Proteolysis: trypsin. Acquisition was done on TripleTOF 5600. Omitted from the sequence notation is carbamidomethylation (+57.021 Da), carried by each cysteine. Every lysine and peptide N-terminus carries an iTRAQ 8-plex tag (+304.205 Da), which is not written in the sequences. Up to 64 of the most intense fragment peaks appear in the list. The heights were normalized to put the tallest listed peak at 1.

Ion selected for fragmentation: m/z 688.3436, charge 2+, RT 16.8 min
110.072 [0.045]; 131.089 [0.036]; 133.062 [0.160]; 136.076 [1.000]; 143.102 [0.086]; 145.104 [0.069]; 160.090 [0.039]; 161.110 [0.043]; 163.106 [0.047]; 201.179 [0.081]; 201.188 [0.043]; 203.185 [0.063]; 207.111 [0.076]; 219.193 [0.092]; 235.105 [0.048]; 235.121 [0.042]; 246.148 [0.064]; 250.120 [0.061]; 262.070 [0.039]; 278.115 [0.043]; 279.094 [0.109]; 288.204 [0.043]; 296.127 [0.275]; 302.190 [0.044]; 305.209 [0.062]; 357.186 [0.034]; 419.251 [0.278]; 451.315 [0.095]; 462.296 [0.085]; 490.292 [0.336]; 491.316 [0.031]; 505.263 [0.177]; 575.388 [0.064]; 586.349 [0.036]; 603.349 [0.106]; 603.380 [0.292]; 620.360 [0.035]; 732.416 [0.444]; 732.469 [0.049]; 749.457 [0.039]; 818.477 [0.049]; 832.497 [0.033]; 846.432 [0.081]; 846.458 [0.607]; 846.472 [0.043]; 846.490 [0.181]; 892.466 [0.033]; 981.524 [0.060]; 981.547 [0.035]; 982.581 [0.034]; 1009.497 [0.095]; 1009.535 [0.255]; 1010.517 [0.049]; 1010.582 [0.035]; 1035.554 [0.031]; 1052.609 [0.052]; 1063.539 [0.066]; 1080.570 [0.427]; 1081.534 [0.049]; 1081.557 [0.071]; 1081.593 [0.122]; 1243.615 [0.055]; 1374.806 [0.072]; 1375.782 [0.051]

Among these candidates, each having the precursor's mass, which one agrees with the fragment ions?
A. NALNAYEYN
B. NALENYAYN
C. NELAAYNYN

B, namely NALENYAYN. The counts of b and y ions that match are 7 for A, 10 for B and 6 for C.

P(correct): 99%
Identified fragments: y1 at 133.06, y2 at 296.13, b1 at 419.25, b2 at 490.29, b3 at 603.38, b4 at 732.42, b5 at 846.46, b6 at 1009.54, b7 at 1080.57, b8 at 1243.62, y2-H2O at 278.12, y2-NH3 at 279.09, b3-NH3 at 586.35, b7-NH3 at 1063.54, a2 at 462.30, a3 at 575.39, imm. Y at 136.08